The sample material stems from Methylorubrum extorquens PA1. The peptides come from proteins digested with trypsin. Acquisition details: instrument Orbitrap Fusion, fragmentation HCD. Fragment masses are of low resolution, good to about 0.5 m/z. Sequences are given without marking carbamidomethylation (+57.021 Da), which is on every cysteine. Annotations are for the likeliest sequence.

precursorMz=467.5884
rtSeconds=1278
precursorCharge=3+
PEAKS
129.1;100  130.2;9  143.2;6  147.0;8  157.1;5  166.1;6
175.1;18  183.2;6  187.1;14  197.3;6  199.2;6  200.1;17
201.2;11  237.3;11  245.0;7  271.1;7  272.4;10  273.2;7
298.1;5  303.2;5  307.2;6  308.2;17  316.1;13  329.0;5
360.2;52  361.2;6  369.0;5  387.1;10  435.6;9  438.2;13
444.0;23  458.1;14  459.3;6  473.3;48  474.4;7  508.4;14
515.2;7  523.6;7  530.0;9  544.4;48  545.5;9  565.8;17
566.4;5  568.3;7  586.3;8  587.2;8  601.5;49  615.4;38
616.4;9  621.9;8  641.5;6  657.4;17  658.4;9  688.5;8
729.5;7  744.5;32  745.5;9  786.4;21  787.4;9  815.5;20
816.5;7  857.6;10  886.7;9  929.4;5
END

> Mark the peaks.
175.1 (y1 +R) | 303.2 (y2 +K) | 360.2 (y3 +G) | 473.3 (y4 +L) | 237.3 (y4 2+) | 544.4 (y5 +A) | 615.4 (y6 +A) | 308.2 (y6 2+) | 744.5 (y7 +E) | 815.5 (y8 +A) | 886.7 (y9 +A) | 444.0 (y9 2+) | 508.4 (y10 2+ +E) | 565.8 (y11 2+ +D) | 601.5 (y12 2+ +A) | 200.1 (b2 +AK) | 271.1 (b3 +A) | 515.2 (b5 +DE) | 586.3 (b6 +A) | 657.4 (b7 +A) | 786.4 (b8 +E) | 157.1 (y1-H2O) | 183.2 (b2-NH3) | 568.3 (b6-H2O) | 361.2 (y3 iso1) | 474.4 (y4 iso1) | 545.5 (y5 iso1) | 616.4 (y6 iso1) | 658.4 (b7 iso1) | 745.5 (y7 iso1) | 787.4 (b8 iso1) | 816.5 (y8 iso1)

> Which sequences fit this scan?
AKADEAAEAALGKR
Confidence: 99%

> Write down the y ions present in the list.
y1, y2, y3, y4, y5, y6, y7, y8, y9, y10, y11 and y12.

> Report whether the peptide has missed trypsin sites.
2; cleavage was missed after K2 and K13.